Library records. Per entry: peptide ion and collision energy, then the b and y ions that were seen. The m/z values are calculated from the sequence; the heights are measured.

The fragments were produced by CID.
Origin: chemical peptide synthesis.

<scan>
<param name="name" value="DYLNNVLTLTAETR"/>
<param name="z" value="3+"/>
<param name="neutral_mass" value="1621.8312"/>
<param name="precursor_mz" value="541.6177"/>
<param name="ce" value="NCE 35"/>
<productMz>175.119 276.167 279.098 289.151 345.693 392.182 396.217 405.209 452.759 476.246 502.293 506.225 559.314 577.294 616.336 620.267 672.878 690.378 719.336 791.426 832.420 904.510 933.468 1046.552</productMz>
<rel>36 71 750 107 214 321 179 679 214 750 107 179 429 1000 357 143 1000 286 429 393 214 107 214 143</rel>
<ann>"y1" "y2" "b2" "y5^2" "y6^2" "b3" "y7^2" "y3" "y8^2" "y4" "y9^2" "b4" "y10^2" "y5" "y11^2" "b5" "y12^2" "y6" "b6" "y7" "b7" "y8" "b8" "b9"</ann>
</scan>

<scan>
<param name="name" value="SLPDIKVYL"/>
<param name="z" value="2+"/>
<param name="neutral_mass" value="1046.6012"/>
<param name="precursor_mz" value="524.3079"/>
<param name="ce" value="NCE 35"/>
<productMz>201.123 424.250 458.761 847.492 916.514</productMz>
<rel>40 1000 10 160 20</rel>
<ann>"b2" "y7^2" "b8^2" "y7" "b8"</ann>
</scan>

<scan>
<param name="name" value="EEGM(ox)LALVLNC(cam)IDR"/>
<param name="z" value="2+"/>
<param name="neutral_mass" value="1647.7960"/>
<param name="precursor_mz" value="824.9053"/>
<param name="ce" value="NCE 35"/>
<productMz>290.146 316.114 403.230 445.232 463.149 501.774 563.261 576.233 647.271 667.352 677.304 695.863 760.355 790.388 859.423 889.456 972.507 1002.540 1073.577 1086.550 1186.661 1246.581 1359.665 1390.718 1474.692</productMz>
<rel>30 30 30 180 20 10 170 40 90 20 560 60 170 1000 230 830 160 630 350 50 140 20 30 20 30</rel>
<ann>"y2" "b3" "y3" "y7^2" "b4" "y8^2" "y4" "b5" "b6" "y11^2" "y5" "y12^2" "b7" "y6" "b8" "y7" "b9" "y8" "y9" "b10" "y10" "b11" "b12" "y12" "b13"</ann>
</scan>

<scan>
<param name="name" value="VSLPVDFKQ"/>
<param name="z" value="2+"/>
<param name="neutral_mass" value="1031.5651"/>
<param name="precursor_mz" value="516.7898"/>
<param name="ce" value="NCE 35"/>
<productMz>187.108 275.171 300.192 367.198 422.240 423.740 496.313 537.267 611.340 636.335 733.388 758.408 846.472 886.503 933.504</productMz>
<rel>40 90 40 150 60 370 20 50 40 20 1000 50 120 70 30</rel>
<ann>"b2" "y2" "b3" "y6^2" "y3" "y7^2" "b5" "y4" "b6" "y5" "y6" "b7" "y7" "b8" "y8"</ann>
</scan>